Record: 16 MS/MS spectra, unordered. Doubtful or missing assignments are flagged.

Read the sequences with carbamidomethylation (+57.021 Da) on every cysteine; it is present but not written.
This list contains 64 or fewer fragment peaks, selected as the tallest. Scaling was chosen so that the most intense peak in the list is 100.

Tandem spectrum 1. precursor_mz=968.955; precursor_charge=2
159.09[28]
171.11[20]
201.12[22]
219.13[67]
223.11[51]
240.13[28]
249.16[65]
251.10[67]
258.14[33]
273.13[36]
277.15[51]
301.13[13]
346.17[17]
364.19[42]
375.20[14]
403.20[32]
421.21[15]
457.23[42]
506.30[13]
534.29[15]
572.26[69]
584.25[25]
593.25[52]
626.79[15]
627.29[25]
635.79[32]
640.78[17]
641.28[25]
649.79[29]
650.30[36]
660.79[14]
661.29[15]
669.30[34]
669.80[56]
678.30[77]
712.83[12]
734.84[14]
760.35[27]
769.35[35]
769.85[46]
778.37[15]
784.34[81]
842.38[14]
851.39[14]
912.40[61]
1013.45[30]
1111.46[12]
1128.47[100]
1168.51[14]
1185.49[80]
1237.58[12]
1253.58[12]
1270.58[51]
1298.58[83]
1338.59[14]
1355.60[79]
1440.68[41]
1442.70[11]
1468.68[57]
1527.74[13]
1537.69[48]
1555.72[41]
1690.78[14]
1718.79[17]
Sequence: NWRDPDQTDGLGLSYLS
Probability correct: 99%
Other contenders: none close
Annotated peaks:
159.09,immonium W
171.11,internal GL
201.12,y2-H2O
219.13,y2
223.11,internal SY-CO
240.13,internal GLS-H2O
249.16,internal YL-CO
251.10,internal SY
258.14,internal GLS
273.13,a2
277.15,internal YL
301.13,b2
364.19,y3-H2O
421.21,internal GLSY
457.23,b3
572.26,b4
584.25,b10-H2O 2+
593.25,b10 2+
640.78,b11-H2O 2+
641.28,b11-NH3 2+
649.79,b11 2+
650.30,b11 2+ M+1
669.80,b12-NH3 2+
678.30,b12 2+
734.84,b13 2+
769.35,b14-H2O 2+
769.85,b14-NH3 2+
778.37,b14 2+
784.34,b6
912.40,b7
1013.45,b8
1128.47,b9
1185.49,b10
1270.58,a11
1298.58,b11
1355.60,b12
1440.68,a13
1468.68,b13
1537.69,b14-H2O
1555.72,b14
1690.78,a15
1718.79,b15

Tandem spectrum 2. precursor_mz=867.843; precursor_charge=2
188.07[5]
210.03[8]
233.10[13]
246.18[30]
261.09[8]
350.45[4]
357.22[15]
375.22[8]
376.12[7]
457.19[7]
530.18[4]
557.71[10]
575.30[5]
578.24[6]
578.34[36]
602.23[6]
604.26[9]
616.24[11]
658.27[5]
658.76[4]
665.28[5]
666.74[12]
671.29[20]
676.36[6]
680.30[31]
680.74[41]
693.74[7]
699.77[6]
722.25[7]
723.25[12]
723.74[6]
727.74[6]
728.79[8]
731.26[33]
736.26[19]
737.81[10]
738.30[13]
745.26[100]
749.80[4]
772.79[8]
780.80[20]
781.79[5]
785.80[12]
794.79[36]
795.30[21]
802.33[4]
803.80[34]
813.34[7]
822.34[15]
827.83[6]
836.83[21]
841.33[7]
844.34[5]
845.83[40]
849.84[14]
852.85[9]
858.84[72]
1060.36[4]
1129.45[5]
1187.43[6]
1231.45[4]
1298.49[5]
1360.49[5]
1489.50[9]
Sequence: MEDSVGCLETAEEVK with a calcium ion in place of two protons (+37.947 Da) (unlocalised)
Probability correct: 90%
Other contenders: none close
Annotated peaks:
233.10,a2
246.18,y2
261.09,b2
357.22,y3-H2O
375.22,y3
376.12,b3
575.30,y5
578.24,y10-H2O 2+
671.29,y12-H2O 2+
676.36,y6
680.30,y12 2+
728.79,y13-H2O 2+
737.81,y13 2+
802.33,y14 2+
858.84,precursor-H2O 2+
1360.49,b12
1489.50,b13

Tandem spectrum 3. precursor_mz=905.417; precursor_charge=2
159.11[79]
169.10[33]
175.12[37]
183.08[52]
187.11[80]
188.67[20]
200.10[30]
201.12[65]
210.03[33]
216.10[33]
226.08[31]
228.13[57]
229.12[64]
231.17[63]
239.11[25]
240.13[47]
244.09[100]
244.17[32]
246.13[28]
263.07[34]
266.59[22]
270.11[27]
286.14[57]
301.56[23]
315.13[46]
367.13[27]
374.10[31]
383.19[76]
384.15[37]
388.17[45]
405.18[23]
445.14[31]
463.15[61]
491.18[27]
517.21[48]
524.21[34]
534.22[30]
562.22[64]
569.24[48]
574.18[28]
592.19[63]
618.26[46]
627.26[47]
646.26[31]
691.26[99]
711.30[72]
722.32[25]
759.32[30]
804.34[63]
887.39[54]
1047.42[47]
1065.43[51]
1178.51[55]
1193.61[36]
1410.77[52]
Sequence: VEDM(+15.99)AELTCLNEASVL
Probability correct: 99%
Other contenders: none close
Annotated peaks:
201.12,a2
229.12,b2
231.17,y2
315.13,internal NEA
388.17,internal CLN
463.15,internal EDM(+15.99)A
491.18,b4
517.21,internal CLNE
534.22,a5
562.22,b5
691.26,b6
804.34,b7
887.39,b8-H2O
1047.42,b9-H2O
1065.43,b9
1178.51,b10

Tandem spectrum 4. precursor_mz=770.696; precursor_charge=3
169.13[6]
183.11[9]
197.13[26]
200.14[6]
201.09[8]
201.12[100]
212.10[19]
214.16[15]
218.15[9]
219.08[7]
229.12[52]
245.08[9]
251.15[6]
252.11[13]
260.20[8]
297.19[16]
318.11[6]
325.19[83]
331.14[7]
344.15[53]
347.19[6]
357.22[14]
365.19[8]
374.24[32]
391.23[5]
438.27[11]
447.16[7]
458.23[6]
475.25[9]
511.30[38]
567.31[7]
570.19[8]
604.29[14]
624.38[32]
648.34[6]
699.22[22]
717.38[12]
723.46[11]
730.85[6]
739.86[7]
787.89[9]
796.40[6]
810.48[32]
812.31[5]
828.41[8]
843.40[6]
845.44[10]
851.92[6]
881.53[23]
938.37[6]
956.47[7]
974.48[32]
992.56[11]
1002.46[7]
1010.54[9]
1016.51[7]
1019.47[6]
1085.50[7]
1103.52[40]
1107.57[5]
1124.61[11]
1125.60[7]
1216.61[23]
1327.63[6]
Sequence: VEDMAELTCLNEASVLHNLK, carrying an aluminium ion in place of three protons (+23.958 Da) at an undetermined site
Probability correct: 90%
Other contenders: none close
Annotated peaks:
201.09,internal EA
201.12,a2
229.12,b2
245.08,internal ED
251.15,internal LH
252.11,internal HN
260.20,y2
318.11,internal DMA
344.15,b3
357.22,y3-NH3
365.19,internal LHN
374.24,y3
447.16,internal EDMA
511.30,y4
624.38,y5
699.22,b6
723.46,y6
810.48,y7
812.31,b7
881.53,y8
992.56,y9-H2O
1107.57,y10-NH3
1124.61,y10

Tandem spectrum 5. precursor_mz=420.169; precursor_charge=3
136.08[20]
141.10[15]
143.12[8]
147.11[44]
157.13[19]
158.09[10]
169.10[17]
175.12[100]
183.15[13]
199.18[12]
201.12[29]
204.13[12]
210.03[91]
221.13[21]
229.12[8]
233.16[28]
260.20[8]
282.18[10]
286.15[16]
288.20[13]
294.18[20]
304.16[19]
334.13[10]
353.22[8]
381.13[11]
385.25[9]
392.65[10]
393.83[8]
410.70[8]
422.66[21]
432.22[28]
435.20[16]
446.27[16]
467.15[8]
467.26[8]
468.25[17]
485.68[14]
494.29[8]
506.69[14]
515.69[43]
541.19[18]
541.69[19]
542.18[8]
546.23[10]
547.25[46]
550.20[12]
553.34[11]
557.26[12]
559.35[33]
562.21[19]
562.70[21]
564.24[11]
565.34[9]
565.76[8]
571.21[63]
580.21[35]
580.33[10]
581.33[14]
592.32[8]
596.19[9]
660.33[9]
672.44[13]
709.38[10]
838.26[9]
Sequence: VEGELEEMER plus a calcium ion in place of two protons (+37.947 Da), site not determined
Probability correct: 90%
Other contenders: none close
Annotated peaks:
158.09,y1-NH3
175.12,y1
201.12,a2
229.12,b2
286.15,y2-H2O
304.16,y2
422.66,y6 2+
435.20,y3
467.15,internal GELE(+37.95)
506.69,y8-H2O 2+
515.69,y8 2+
546.23,y4-H2O
564.24,y4
571.21,y9-H2O 2+
580.21,y9 2+

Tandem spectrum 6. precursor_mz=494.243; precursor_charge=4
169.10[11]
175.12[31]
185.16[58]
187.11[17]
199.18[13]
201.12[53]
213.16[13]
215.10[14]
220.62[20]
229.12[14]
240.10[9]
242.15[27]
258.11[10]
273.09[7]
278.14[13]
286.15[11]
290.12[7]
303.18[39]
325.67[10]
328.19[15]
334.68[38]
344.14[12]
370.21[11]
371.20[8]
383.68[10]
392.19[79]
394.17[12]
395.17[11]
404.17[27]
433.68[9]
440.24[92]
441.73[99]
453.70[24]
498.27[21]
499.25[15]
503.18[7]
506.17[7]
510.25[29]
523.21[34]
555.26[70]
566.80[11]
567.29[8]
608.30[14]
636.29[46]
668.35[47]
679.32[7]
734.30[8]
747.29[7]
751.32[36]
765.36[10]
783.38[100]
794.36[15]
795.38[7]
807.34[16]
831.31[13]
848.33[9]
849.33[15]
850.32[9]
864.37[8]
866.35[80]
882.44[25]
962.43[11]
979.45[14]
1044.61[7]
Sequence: LQQELDDLLVDLDHQR with an aluminium ion in place of three protons (+23.958 Da) (unlocalised)
Probability correct: 90%
Other contenders: none close
Annotated peaks:
175.12,y1
185.16,internal LV-CO
187.11,internal VD-CO
201.12,internal LD-CO
213.16,internal LV
215.10,internal VD
220.62,y3 2+
229.12,internal LD
242.15,b2
278.14,y4 2+
286.15,y2-NH3
303.18,y2
325.67,y5-H2O 2+
328.19,internal LVD
334.68,y5 2+
344.14,internal LDD
370.21,b3
383.68,y6-NH3 2+
392.19,y6 2+
440.24,y3
441.73,y7 2+
498.27,y8 2+
523.21,b4
555.26,y4
608.30,a5
636.29,b5
668.35,y5
734.30,b6-NH3
751.32,b6
783.38,y6
794.36,y13-NH3 2+
849.33,b7-NH3
866.35,b7
882.44,y7

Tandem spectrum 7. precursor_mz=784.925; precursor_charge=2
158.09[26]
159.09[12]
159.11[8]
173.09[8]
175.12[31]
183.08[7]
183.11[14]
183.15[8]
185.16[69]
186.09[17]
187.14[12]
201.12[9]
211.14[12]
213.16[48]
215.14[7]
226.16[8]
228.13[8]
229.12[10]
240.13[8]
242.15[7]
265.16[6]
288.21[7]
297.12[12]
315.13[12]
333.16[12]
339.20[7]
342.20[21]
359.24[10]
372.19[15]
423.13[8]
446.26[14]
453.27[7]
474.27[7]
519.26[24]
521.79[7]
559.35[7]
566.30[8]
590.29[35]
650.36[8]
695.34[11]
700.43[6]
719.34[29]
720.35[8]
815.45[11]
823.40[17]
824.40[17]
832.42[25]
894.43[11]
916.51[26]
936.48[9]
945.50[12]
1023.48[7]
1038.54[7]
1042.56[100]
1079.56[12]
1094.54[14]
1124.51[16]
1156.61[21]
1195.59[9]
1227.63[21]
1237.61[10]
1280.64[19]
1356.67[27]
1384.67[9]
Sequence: IVEANPLLEAFGN(-17.03)AK
Probability correct: 55%
Other contenders: something else (confidence 45%)
Annotated peaks:
158.09,internal AN-CO
183.15,internal PL-CO
185.16,a2
186.09,internal AN
201.12,y2-NH3
211.14,internal PL
213.16,b2
229.12,internal VE
297.12,internal EAN-H2O
315.13,internal EAN
342.20,b3
372.19,y4
453.27,internal PLLE
519.26,y5
521.79,y10 2+
590.29,y6
719.34,y7
832.42,y8
945.50,y9
1042.56,y10
1156.61,y11
1227.63,y12
1356.67,y13

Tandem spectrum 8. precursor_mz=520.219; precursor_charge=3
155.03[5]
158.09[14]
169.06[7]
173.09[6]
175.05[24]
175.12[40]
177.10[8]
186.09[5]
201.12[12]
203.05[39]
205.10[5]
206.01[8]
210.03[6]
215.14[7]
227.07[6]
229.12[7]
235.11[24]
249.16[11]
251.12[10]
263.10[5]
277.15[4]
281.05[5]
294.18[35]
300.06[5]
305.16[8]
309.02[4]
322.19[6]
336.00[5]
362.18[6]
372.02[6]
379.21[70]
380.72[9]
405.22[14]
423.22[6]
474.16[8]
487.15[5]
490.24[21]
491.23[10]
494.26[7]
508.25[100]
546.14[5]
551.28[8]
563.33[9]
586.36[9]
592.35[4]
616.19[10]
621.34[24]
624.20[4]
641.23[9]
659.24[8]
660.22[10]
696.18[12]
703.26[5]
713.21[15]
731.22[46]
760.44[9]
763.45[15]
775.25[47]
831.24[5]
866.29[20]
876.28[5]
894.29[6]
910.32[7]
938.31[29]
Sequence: GQGTYEDYLEGFR with an aluminium ion in place of three protons (+23.958 Da); the site is not settled
Probability correct: 90%
Other contenders: none close
Annotated peaks:
158.09,a2
169.06,b2-NH3
175.12,y1
177.10,internal GF-CO
186.09,b2
205.10,internal GF
249.16,internal YL-CO
277.15,internal YL
305.16,y2-NH3
322.19,y2
362.18,y3-NH3
379.21,y3
490.24,y4-H2O
491.23,y4-NH3
508.25,y4
621.34,y5
660.22,b6
775.25,b7
910.32,a8
938.31,b8

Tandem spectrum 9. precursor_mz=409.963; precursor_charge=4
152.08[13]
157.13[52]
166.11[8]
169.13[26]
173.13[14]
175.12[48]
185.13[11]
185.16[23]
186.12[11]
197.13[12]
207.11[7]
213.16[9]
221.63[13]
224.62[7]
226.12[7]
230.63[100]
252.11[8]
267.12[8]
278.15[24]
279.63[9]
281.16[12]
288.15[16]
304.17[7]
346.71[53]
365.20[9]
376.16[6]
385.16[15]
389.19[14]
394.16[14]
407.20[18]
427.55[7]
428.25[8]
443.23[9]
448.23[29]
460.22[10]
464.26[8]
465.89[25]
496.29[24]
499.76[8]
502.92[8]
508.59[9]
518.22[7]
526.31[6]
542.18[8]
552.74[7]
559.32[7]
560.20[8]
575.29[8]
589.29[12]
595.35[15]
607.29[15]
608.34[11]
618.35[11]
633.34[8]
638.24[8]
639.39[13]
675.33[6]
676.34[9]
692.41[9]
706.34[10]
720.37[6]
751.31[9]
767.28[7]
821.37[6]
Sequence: LKDVLLQVDDERR with a calcium ion in place of two protons (+37.947 Da) (unlocalised)
Probability correct: 90%
Other contenders: none close
Annotated peaks:
166.11,y2 2+
175.12,y1
221.63,y3-H2O 2+
230.63,y3 2+
279.63,y4-NH3 2+
288.15,y4 2+
465.89,y11 3+
508.59,y12 3+
575.29,y4
589.29,b10 2+

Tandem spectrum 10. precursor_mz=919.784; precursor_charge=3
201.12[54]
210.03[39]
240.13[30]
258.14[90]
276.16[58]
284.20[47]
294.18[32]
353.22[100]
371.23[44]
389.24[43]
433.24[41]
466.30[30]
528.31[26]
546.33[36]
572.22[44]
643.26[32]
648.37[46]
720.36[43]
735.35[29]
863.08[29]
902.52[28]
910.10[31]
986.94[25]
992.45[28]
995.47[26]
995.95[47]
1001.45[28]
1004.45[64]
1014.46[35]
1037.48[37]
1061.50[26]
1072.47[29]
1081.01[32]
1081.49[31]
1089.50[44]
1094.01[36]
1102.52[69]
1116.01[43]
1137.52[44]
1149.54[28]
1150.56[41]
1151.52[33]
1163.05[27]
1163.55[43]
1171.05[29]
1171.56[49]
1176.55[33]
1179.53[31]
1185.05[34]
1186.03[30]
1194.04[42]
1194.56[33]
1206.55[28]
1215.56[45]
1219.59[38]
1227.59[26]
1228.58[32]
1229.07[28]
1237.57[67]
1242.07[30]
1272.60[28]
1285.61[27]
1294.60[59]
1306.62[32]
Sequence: GIISILDEECLRPGEATDLTFLEK with a calcium ion in place of two protons (+37.947 Da) (unlocalised)
Probability correct: 40%
Other contenders: something else (confidence 60%)
Annotated peaks:
201.12,internal IS
258.14,y2-H2O
276.16,y2
284.20,b3
353.22,b4-H2O
371.23,b4
389.24,y3
433.24,y7 2+
466.30,b5-H2O
863.08,y22 3+
995.95,b18-NH3 2+
1004.45,b18 2+
1014.46,y17-H2O 2+
1072.47,y18-NH3 2+
1102.52,b20-H2O 2+
1137.52,y19 2+
1176.55,b21-NH3 2+
1185.05,b21 2+
1194.04,y20 2+
1228.58,y21-H2O 2+
1229.07,y21-NH3 2+
1237.57,y21 2+
1285.61,y22-NH3 2+

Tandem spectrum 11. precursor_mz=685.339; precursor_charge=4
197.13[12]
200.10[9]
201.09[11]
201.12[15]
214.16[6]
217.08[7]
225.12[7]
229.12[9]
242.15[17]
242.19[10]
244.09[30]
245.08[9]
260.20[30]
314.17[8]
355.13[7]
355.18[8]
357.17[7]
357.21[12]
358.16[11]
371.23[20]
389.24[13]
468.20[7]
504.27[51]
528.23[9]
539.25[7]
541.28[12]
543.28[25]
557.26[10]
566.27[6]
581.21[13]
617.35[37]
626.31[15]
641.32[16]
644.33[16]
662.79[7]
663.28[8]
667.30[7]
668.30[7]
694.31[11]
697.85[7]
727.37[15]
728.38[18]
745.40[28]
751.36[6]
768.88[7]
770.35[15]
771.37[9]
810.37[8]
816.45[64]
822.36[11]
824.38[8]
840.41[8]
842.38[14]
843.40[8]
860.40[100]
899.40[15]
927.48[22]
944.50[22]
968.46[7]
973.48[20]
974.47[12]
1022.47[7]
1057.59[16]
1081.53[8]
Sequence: KLDGETTDLQDQIAELQAQIDELK, carrying an aluminium ion in place of three protons (+23.958 Da) at an undetermined site
Probability correct: 90%
Other contenders: none close
Annotated peaks:
200.10,internal QA
201.12,internal LD-CO
214.16,internal LQ-CO
217.08,internal TD
229.12,internal LD
242.15,internal LQ
242.19,b2
244.09,internal QD
245.08,internal DE
260.20,y2
357.21,b3
358.16,internal IDE
371.23,y3-H2O
389.24,y3
504.27,y4
543.28,b5
617.35,y5
626.31,b6-H2O
641.32,y11 2+
644.33,b6
697.85,y12 2+
727.37,b7-H2O
728.38,y6-NH3
745.40,y6
816.45,y7
842.38,b8-H2O
860.40,b8
927.48,y8-NH3
944.50,y8
973.48,b9
1057.59,y9

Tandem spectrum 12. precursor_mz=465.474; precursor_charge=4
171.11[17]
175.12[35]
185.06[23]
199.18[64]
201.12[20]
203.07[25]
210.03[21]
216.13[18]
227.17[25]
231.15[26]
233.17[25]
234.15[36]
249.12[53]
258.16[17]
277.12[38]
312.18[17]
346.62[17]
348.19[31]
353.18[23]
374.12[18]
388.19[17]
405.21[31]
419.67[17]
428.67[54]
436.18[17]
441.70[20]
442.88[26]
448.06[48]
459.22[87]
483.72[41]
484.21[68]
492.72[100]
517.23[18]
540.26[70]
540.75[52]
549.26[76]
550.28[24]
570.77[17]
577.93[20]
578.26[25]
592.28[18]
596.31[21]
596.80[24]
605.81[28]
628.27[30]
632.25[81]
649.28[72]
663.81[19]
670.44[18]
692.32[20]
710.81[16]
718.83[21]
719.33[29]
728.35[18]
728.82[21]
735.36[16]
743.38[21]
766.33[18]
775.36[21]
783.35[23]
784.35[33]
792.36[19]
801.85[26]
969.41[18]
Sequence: KFEEDLLLLEDQNSK, carrying a calcium ion in place of two protons (+37.947 Da) at an undetermined site
Probability correct: 90%
Other contenders: none close
Annotated peaks:
199.18,internal LL-CO
216.13,y2-H2O
227.17,internal LL
234.15,y2
249.12,internal FE-CO
258.16,b2-H2O
277.12,internal FE
348.19,y3
374.12,internal EED
405.21,b3
436.18,y7 2+
459.22,y4-NH3
483.72,y8-H2O 2+
484.21,y8-NH3 2+
492.72,y8 2+
517.23,b4-NH3
540.26,y9-H2O 2+
540.75,y9-NH3 2+
549.26,y9 2+
596.80,y10-H2O 2+
605.81,y10 2+
632.25,b5-NH3
649.28,b5
718.83,y12-H2O 2+
719.33,y12-NH3 2+
783.35,y13-H2O 2+
792.36,y13 2+

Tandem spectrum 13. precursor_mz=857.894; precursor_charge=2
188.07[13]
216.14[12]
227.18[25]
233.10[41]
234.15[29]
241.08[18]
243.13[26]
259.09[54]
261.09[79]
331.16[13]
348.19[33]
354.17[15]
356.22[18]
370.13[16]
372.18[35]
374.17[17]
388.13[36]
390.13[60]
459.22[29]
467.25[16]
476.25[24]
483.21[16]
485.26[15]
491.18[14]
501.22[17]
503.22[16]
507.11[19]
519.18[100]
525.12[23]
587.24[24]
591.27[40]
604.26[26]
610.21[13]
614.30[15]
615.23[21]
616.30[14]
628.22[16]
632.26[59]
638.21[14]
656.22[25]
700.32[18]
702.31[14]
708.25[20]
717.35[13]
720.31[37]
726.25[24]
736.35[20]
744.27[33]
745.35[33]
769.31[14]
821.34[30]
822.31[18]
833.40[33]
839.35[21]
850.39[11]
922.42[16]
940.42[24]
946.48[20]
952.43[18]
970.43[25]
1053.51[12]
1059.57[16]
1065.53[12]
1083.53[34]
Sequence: MEEEILLLEDQNSK plus an aluminium ion in place of three protons (+23.958 Da), site not determined
Probability correct: 90%
Other contenders: none close
Annotated peaks:
216.14,y2-H2O
233.10,a2
234.15,y2
261.09,b2
331.16,y3-NH3
348.19,y3
356.22,internal LLE
390.13,b3
459.22,y4-NH3
476.25,y4
525.12,b4-H2O
591.27,y5
628.22,a5
638.21,b5-H2O
656.22,b5
702.31,y6-H2O
720.31,y6
769.31,b6
833.40,y7
946.48,y8
1059.57,y9

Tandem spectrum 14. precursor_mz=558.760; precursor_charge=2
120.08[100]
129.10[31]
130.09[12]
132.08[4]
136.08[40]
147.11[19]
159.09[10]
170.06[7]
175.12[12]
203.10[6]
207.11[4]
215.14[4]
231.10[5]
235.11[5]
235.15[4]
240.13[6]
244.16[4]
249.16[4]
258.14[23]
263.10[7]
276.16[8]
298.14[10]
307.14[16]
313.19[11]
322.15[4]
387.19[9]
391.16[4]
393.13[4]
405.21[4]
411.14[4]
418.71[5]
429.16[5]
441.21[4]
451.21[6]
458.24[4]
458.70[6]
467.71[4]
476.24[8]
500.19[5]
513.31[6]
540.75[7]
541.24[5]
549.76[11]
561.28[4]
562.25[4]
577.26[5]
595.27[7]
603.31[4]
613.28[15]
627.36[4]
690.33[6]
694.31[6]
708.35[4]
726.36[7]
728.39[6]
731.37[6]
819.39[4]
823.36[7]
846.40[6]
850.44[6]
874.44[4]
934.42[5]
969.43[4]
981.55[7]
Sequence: FDQLLAEEK, carrying an aluminium ion in place of three protons (+23.958 Da) at an undetermined site
Probability correct: 90%
Other contenders: none close
Annotated peaks:
120.08,immonium F
129.10,y1-H2O
130.09,y1-NH3
147.11,y1
235.11,a2
258.14,y2-H2O
263.10,b2
276.16,y2
298.14,y5-H2O 2+
307.14,y5 2+
391.16,b3
411.14,y3-H2O
418.71,y7-H2O 2+
429.16,y3
451.21,internal LLAE(+23.96)
500.19,y4
549.76,precursor-H2O 2+
595.27,y5-H2O
613.28,y5
708.35,y6-H2O
726.36,y6
823.36,b7-H2O

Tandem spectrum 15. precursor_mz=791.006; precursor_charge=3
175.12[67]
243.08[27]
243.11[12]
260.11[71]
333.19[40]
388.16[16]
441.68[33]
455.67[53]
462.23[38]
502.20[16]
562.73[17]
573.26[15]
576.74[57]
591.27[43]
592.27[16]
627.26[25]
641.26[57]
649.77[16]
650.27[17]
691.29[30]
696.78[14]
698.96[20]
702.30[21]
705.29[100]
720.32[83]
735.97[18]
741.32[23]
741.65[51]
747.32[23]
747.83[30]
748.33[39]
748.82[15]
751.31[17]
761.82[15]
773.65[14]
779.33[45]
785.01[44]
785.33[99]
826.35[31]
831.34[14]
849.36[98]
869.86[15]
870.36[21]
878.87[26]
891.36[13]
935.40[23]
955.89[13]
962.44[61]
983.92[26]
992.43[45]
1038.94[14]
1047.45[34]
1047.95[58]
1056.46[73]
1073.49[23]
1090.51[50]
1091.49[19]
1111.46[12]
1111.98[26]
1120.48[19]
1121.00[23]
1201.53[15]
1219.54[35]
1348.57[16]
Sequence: MQQNIQELEEQLEEEESAR with a calcium ion in place of two protons (+37.947 Da); the site is not settled
Probability correct: 90%
Other contenders: none close
Annotated peaks:
175.12,y1
243.08,b2-NH3
243.11,internal QN
260.11,b2
333.19,y3
388.16,b3
462.23,y4
502.20,b4
573.26,y5-H2O
591.27,y5
702.30,y6-H2O
720.32,y6
747.32,y18 3+
785.01,precursor-H2O 3+
785.33,precursor-NH3 3+
831.34,y7-H2O
849.36,y7
869.86,y14-H2O 2+
870.36,y14-NH3 2+
878.87,y14 2+
935.40,y15 2+
962.44,y8
983.92,y16-NH3 2+
992.43,y16 2+
1047.45,y17-H2O 2+
1047.95,y17-NH3 2+
1056.46,y17 2+
1073.49,y9-NH3
1090.51,y9
1111.46,y18-H2O 2+
1111.98,y18-NH3 2+
1120.48,y18 2+
1201.53,y10-H2O
1219.54,y10
1348.57,y11

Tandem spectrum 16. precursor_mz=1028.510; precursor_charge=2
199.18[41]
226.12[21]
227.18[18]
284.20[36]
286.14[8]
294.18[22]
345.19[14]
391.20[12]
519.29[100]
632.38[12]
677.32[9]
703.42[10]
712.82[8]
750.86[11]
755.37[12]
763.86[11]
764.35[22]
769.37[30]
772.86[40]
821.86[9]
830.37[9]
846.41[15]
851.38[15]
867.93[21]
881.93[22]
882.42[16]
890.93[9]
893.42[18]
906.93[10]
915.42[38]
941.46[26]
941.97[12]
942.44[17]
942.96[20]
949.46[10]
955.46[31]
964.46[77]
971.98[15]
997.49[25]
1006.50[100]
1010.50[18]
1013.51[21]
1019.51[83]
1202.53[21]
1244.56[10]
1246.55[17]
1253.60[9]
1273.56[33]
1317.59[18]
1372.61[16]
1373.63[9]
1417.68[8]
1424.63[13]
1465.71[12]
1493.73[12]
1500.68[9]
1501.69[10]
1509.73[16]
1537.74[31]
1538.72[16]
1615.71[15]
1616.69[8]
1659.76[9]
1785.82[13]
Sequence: IIGLDQVAGMSETALPGAFK + a calcium ion in place of two protons (+37.947 Da) (site open)
Probability correct: 90%
Other contenders: none close
Annotated peaks:
199.18,a2
226.12,internal PGA
227.18,b2
284.20,b3
286.14,internal GLD
294.18,y2
519.29,y5
632.38,y6
703.42,y7
763.86,y15-H2O 2+
764.35,y15-NH3 2+
772.86,y15 2+
821.86,y16-NH3 2+
830.37,y16 2+
906.93,y18-NH3 2+
915.42,y18 2+
971.98,y19 2+
1019.51,precursor-H2O 2+
1246.55,y12
1317.59,y13
1424.63,b14
1509.73,a15
1537.74,b15
1659.76,y16

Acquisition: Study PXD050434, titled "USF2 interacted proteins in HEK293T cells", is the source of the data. Biological source: Homo sapiens. Experimental condition: strain: HEK293T; material: cells; genotype: overexpression of GFP-USF2; treatment: GFP-Trap pull-down (bait GFP-USF2); extract: GFP-Trap eluate. The protease used was trypsin. Note that the data were acquired on Orbitrap Exploris 240 with HCD fragmentation.